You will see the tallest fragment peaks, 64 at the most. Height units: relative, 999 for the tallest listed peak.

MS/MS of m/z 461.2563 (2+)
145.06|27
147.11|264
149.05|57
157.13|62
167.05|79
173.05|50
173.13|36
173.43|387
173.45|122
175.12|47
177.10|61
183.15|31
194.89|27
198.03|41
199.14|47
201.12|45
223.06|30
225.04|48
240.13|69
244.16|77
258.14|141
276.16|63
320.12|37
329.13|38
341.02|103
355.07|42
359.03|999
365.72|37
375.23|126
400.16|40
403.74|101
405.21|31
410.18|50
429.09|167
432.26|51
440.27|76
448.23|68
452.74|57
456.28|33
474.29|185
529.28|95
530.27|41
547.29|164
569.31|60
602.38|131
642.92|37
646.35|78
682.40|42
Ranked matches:
  N(deam)GFKVVEK: 99%
Formula: C42H68N10O13; Calculated monoisotopic mass: 920.4967 Da; Precursor mass error: +1.4 ppm; Explained intensity: 36%; Bond coverage: 7 of 7; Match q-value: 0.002; Taxon: Clostridioides difficile; Observed mass: 920.498 Da
What each peak is:
145.06: a2
147.11: y1
173.05: b2
258.14: y2-H2O
276.16: y2
320.12: b3
375.23: y3
403.74: y7²⁺
432.26: int. GFKV
448.23: b4
452.74: p-NH3²⁺
456.28: y4-H2O
474.29: y4
529.28: b5-H2O
530.27: b5-NH3
547.29: b5
602.38: y5
646.35: b6

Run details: Sample from Clostridioides difficile 630. The peptides result from digestion with trypsin. The peptide ions were fragmented by HCD; the mass spectrometer was Orbitrap Fusion.